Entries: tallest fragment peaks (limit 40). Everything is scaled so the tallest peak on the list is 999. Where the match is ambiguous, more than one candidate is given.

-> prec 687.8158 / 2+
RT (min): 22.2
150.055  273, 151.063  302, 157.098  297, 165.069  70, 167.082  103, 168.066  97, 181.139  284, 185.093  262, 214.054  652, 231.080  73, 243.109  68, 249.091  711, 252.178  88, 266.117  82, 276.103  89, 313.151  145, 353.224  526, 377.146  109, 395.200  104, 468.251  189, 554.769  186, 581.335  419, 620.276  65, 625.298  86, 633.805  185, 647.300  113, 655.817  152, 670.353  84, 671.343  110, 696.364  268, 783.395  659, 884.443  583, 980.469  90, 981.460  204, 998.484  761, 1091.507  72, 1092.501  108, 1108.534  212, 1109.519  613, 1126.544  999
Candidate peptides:
- TM(+15.99)QNTSDLDTAR(+6.02) (prob. 99%)
Modifications: oxidation on M2 and a heavy SILAC label on R12 | Formula: C46[13C]6H89N17O24S | Precursor mass error: -1.3 ppm | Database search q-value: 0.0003 | Taxon: Homo sapiens
Peak annotations:
y1: 181.139
b2-CH4SO: 185.093
b2-H2O: 231.080
int. QN: 243.109
b2: 249.091
y2: 252.178
int. M(+15.99)Q: 276.103
b3-CH4SO: 313.151
y3: 353.224
b3: 377.146
y4: 468.251
y10-H2O²⁺: 554.769
y5: 581.335
parent-CH4SO²⁺: 655.817
y6: 696.364
y7: 783.395
y8: 884.443
y9-H2O: 980.469
y9-NH3: 981.460
y9: 998.484
y10-H2O: 1108.534
y10-NH3: 1109.519
y10: 1126.544

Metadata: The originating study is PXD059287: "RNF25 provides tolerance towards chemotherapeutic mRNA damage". The sample comes from Homo sapiens. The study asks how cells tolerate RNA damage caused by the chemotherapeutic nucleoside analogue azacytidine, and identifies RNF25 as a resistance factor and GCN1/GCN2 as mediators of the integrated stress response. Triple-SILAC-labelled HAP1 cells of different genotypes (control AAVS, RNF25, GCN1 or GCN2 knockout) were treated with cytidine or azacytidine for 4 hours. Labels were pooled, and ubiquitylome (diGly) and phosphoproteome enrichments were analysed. Sample conditions: strain: HAP1; material: cells; dose: 5 µM; time: 4 hours; extract: diGly (ubiquitin remnant) peptide enrichment. The proteins had been digested by trypsin. The instrument in this experiment was Q Exactive Plus; ions were fragmented by HCD.